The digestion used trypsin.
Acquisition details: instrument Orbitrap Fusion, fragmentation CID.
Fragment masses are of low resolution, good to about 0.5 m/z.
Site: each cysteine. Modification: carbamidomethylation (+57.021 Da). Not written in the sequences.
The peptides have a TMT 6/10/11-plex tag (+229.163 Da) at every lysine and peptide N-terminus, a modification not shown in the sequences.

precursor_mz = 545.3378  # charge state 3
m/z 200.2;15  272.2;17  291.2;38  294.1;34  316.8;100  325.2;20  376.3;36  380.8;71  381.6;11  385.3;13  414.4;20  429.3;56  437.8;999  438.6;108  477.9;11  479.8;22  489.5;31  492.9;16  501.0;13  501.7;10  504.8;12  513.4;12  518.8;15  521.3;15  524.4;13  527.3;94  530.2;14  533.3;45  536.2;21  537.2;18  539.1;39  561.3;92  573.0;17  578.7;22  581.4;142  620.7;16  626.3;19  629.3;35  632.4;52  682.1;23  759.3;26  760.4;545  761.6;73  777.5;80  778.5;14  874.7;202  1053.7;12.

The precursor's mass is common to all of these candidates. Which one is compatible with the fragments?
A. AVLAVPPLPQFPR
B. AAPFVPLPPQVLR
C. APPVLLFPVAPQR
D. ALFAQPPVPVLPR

Choose D, ALFAQPPVPVLPR. How many b and y ions match? 3 for A, 0 for B, 1 for C and 14 for D.

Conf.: 0.99
Annotation: y8^2 437.8 | b5 760.4 | y8 874.7 | y5 581.4 | b4^2 316.8 | b8^2 527.3 | b3 561.3 | y7 777.5 | b5 isotope 761.6 | b4 632.4 | a3 533.3 | y5^2 291.2 | b11^2 682.1 | b2 414.4 | y7 isotope 778.5